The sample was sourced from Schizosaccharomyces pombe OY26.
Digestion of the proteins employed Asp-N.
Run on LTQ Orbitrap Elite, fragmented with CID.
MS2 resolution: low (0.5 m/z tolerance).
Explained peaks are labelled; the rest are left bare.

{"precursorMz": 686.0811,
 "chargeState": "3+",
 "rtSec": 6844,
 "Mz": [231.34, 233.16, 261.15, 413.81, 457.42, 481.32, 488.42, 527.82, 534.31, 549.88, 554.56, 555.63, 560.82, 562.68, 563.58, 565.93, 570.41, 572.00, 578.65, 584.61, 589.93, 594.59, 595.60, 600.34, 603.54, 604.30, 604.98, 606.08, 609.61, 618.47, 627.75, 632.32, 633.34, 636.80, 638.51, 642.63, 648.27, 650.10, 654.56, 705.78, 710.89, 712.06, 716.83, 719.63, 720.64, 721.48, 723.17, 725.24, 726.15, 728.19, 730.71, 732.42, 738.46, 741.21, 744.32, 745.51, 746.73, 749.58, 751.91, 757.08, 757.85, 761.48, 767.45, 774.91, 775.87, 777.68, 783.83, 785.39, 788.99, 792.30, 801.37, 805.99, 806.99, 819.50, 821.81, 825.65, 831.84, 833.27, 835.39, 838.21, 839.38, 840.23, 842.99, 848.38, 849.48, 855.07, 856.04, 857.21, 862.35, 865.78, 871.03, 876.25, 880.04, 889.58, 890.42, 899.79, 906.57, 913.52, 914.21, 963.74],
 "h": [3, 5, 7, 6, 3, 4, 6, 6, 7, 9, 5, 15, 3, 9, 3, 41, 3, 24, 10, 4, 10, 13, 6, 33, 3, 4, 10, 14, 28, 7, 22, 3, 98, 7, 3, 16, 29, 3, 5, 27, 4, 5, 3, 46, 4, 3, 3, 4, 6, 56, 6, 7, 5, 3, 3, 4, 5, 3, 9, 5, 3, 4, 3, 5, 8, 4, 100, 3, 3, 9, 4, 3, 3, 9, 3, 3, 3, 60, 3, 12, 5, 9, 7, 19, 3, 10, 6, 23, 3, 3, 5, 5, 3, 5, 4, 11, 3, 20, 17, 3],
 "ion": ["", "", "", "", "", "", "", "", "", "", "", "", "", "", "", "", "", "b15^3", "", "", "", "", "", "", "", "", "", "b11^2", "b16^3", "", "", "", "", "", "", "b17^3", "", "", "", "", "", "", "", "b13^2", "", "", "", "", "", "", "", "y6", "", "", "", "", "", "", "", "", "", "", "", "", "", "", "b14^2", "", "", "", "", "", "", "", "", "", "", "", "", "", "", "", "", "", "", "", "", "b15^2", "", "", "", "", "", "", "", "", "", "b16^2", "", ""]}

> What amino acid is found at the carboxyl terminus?
L/I, leucine or isoleucine.

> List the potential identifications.
- DLIDRGRISLANIKFLVL | almost certain, 99%

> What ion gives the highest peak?
The identity of the m/z 783.83 peak is b14^2: the first 14 residues (DLIDRGRISLANIK), charge 2+.

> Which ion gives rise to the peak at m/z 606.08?
m/z 606.08 represents b11^2, namely the first 11 residues (DLIDRGRISLA), charge 2+.

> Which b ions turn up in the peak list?
b11, b13, b14, b15, b16 and b17.

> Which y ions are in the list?
y6.